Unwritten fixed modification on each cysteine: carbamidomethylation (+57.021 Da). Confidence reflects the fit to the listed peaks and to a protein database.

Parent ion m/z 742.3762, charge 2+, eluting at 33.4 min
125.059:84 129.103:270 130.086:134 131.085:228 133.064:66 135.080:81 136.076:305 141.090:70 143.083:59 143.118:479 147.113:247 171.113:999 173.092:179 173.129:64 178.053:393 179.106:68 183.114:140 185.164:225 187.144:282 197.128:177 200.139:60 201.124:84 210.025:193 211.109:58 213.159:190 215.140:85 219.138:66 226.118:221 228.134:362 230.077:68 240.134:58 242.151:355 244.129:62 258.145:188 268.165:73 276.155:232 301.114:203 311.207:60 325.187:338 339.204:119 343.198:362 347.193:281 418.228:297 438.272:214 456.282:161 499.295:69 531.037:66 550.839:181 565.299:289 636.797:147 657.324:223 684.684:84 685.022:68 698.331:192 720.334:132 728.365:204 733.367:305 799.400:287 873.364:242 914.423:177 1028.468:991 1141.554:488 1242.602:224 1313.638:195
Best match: VAATINDAYFAAEK
How sure: 99%
Molecular formula: C67H102N16O22 | Precursor error: +1.6 ppm | Intensity explained: 74% | Cleavages seen: 12 of 13 | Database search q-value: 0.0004 | Source protein: Large ribosomal subunit protein eL6 (rpl6, Q54D63) | Protein's organism: Dictyostelium discoideum | Measured neutral mass: 1482.738 Da | Stretches of unproven order: V1-A2
What each peak is: y1-H2O at 129.10, y1-NH3 at 130.09, imm Y at 136.08, int(AA) at 143.08, a2 at 143.12, y1 at 147.11, b2 at 171.11, int(AT) at 173.09, int(TI-CO) at 187.14, int(TI-H2O) at 197.13, int(IN-CO) at 200.14, int(TI) at 215.14, int(AAT-H2O) at 226.12, int(IN) at 228.13, int(ND) at 230.08, b3 at 242.15, int(AAT) at 244.13, y2-H2O at 258.15, y2 at 276.16, int(NDA) at 301.11, b4-H2O at 325.19, b4 at 343.20, y3 at 347.19, y4 at 418.23, b5-H2O at 438.27, b5 at 456.28, y5 at 565.30, y12(2+) at 657.32, y6 at 728.37, parent-H2O(2+) at 733.37, y7 at 799.40, y8 at 914.42, y9 at 1028.47, y10 at 1141.55, y11 at 1242.60, y12 at 1313.64

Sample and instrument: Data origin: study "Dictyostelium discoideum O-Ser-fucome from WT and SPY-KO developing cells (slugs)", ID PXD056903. The origin of the sample is Dictyostelium discoideum. Anti-FOS antibody bead immunoprecipitation from CHAPS lysate, elution with methylfucoside in urea, reduction, alkylation, LysC/trypsin digestion, C18 cleanup; nanoLC 75 min gradient, Q Exactive Plus, stepped HCD, top 20. The sample: strain: AX3; genotype: wild type; treatment: immunoprecipitation with anti-O-Ser-fucose antibody; extract: anti-FOS immunoprecipitate. Proteins were proteolysed with trypsin. Instrument used: Q Exactive Plus. Fragmentation used: HCD.